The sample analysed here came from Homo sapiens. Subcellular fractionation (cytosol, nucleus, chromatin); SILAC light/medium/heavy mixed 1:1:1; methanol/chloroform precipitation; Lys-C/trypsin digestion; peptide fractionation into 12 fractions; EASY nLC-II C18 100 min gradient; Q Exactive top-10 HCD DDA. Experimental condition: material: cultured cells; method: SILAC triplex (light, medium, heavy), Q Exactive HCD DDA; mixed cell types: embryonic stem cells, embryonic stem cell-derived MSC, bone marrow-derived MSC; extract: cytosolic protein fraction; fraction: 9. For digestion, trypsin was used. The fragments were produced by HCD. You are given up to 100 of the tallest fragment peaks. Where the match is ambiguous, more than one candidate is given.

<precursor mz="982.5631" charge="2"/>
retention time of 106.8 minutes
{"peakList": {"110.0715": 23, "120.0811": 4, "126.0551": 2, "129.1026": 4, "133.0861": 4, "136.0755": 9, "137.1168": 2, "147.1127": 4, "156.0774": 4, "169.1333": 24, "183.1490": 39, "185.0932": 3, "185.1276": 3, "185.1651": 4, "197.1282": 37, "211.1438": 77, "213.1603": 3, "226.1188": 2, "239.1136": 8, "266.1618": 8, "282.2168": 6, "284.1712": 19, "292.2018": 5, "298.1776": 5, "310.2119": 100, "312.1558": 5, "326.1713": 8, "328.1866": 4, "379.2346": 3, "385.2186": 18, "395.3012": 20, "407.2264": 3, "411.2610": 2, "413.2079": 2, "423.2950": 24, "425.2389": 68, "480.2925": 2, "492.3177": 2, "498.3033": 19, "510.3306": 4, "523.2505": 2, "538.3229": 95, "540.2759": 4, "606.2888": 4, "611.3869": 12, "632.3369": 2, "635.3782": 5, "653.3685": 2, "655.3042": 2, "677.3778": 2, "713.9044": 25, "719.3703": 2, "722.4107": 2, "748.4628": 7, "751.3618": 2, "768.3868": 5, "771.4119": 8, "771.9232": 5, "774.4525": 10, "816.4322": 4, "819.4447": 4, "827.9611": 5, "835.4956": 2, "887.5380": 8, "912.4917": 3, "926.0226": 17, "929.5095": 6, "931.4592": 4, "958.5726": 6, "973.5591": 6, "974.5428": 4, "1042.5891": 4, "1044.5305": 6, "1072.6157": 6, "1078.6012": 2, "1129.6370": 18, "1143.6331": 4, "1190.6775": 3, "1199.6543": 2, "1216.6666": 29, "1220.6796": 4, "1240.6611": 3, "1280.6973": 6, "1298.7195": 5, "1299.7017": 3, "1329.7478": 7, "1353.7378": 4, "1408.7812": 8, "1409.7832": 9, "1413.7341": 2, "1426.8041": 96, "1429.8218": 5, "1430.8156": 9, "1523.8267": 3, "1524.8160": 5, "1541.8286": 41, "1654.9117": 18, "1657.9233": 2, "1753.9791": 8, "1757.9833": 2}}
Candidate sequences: {"LPVIDPISGNALYILTHK": "99%"}
Molecular formula: C92H150N22O25
Monoisotopic mass: 1963.1142 Da
Mass error: -1.3 ppm
Intensity explained: 87%
From protein: 5'-AMP-activated protein kinase subunit gamma-2 (PRKAG2, Q9UGJ0)
Organism: Homo sapiens
Identified fragments:
H immonium: 110.0715
y1-H2O: 129.1026
Y immonium: 136.0755
y1: 147.1127
PV-CO internal: 169.1333
a2: 183.1490
AL internal: 185.1276
VI-CO internal: 185.1651
PV internal: 197.1282
b2: 211.1438
VI internal: 213.1603
TH internal: 239.1136
y2-H2O: 266.1618
a3: 282.2168
y2: 284.1712
b3-H2O: 292.2018
PIS internal: 298.1776
b3: 310.2119
IDP internal: 326.1713
VID internal: 328.1866
y3: 385.2186
a4: 395.3012
b4: 423.2950
PVID internal: 425.2389
y4-H2O: 480.2925
y4: 498.3033
a5: 510.3306
b5: 538.3229
PISGNA internal: 540.2759
y5: 611.3869
b6: 635.3782
y13++: 713.9044
b7: 748.4628
y14++: 771.4119
y6: 774.4525
y15-NH3++: 819.4447
y15++: 827.9611
b8: 835.4956
y7: 887.5380
y17++: 926.0226
y8: 958.5726
parent-H2O++: 973.5591
y9: 1072.6157
y10: 1129.6370
b12: 1190.6775
y11: 1216.6666
y12: 1329.7478
b13: 1353.7378
y13-H2O: 1408.7812
y13-NH3: 1409.7832
y13: 1426.8041
y14-H2O: 1523.8267
y14-NH3: 1524.8160
y14: 1541.8286
y15: 1654.9117
y16: 1753.9791